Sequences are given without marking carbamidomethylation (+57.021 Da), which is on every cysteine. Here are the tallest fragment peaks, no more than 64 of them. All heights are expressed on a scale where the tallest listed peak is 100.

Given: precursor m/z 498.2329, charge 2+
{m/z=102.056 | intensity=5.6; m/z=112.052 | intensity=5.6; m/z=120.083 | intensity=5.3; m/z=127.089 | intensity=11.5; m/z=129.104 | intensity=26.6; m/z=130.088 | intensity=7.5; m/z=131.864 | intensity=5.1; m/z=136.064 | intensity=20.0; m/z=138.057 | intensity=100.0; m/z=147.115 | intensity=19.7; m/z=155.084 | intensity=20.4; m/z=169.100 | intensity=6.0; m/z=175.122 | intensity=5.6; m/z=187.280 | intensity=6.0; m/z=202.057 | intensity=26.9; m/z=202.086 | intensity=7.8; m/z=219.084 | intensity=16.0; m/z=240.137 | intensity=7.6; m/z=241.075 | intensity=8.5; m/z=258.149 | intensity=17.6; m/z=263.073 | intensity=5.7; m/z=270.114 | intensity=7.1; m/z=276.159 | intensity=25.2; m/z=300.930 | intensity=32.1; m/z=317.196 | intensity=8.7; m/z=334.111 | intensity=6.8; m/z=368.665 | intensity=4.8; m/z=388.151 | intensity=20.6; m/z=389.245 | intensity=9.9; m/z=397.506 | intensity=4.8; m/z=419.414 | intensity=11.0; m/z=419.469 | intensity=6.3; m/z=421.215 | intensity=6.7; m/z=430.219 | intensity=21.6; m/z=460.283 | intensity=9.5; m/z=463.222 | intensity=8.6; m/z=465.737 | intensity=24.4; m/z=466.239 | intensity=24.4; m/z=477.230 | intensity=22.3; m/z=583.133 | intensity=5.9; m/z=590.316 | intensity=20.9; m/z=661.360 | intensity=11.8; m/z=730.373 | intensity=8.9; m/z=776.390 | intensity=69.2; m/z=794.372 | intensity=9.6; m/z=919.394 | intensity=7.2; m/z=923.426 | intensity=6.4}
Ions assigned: 175.122 y1 +R, 317.196 y3 +AA, 477.230 y4 +C, 590.316 y5 +I, 794.372 y7 +GM(+15.99), 202.086 b2 +SN, 730.373 y7-CH4SO
Leading candidate: SNGM(+15.99)ICAAR
Confidence: very likely
Elemental formula: C37H66N14O14S2; Calculated monoisotopic mass: 994.4324 Da; Precursor mass error: +18.9 ppm; Explained intensity: 11%

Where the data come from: Conditions of this sample: material: bacterial cells; medium: meat simulation medium; time: exponential growth phase. The digesting enzyme was trypsin. The fragmentation method was HCD, and the measurements were made on Q Exactive HF-X.